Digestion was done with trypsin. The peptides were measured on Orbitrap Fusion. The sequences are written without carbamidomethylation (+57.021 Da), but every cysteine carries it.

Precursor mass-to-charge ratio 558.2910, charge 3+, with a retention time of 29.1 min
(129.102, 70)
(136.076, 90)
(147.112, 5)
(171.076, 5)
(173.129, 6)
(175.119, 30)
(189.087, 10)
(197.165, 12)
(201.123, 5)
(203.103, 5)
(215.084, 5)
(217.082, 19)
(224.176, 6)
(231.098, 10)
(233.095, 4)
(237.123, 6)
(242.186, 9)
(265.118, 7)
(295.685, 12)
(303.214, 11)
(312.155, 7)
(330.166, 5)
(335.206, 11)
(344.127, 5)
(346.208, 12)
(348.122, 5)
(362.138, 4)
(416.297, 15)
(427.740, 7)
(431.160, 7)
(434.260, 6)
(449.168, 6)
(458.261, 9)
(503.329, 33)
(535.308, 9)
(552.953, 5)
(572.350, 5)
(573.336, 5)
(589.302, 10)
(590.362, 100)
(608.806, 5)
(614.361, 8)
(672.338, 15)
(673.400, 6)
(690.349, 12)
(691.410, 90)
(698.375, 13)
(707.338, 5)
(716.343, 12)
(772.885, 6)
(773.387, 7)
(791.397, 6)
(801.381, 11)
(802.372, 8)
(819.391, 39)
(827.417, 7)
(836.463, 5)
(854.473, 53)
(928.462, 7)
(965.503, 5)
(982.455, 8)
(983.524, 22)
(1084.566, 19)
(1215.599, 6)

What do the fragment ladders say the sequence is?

For the precursor at m/z 558.2910 in charge state 3+, the neutral mass is 1671.851 Da.

Stepping through the y ions from the C-terminus, beginning from water plus a proton (19.018):
y1 175.119: +156.101 = R
y2 303.214: +128.095 = K
y3 416.297: +113.083 = L/I
y4 503.329: +87.032 = S
y5 590.362: +87.033 = S
y6 691.410: +101.048 = T
y7 854.473: +163.063 = Y
y8 983.524: +129.051 = E
y9 1084.566: +101.042 = T
y10 1215.599: +131.033 = M
Going from the last y ion to the whole peptide (MH+): 457.26 = a stretch that the mass alone does not identify

b-ion ladder, read starting at the N-terminus, from a single proton (1.007):
b2 242.186: +241.179 = a gap that may be K + L/I (this step gives no order)
b4 458.261: +216.075 = a gap that may be D + T, or E + S (this step gives no order)
b5 589.302: +131.041 = M
b6 690.349: +101.047 = T
b7 819.391: +129.042 = E
b8 982.455: +163.064 = Y

These singly charged ions give only part of the sequence: [241.179][216.075]MTEYTSSLKR. L is written for L/I.

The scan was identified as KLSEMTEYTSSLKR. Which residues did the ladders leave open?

241.179 Da is KL, whose residues add up to 241.179.
216.075 Da is SE, whose residues add up to 216.075.
Total: 1671.850 Da calculated, 1671.851 Da from the precursor.

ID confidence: 99%
Fragment assignments:
Imm-Y 136.076
int TS-18 171.076
int LS-28 173.129
y1 175.119
int TS 189.087
int LS 201.123
int TE-28 203.103
int MT-18 215.084
int SE 217.082
b2-18 224.176
int TE 231.098
int MT 233.095
int YT-28 237.123
b2 242.186
int YT 265.118
y5(2+) 295.685
y2 303.214
int LSE-18 312.155
int LSE 330.166
int EMT-18 344.127
y6(2+) 346.208
int SEM 348.122
int EMT 362.138
y3 416.297
y7(2+) 427.740
int SEMT 449.168
b4 458.261
y4 503.329
y5-18 572.350
y5-17 573.336
b5 589.302
y5 590.362
b6-18 672.338
y6-18 673.400
b6 690.349
y6 691.410
y12-18(2+) 707.338
y12(2+) 716.343
y13(2+) 772.885
y13(2+) iso1 773.387
a7 791.397
b7-18 801.381
b7-17 802.372
b7 819.391
y7-18 836.463
y7 854.473
y8-18 965.503
b8 982.455
y8 983.524
y9 1084.566
y10 1215.599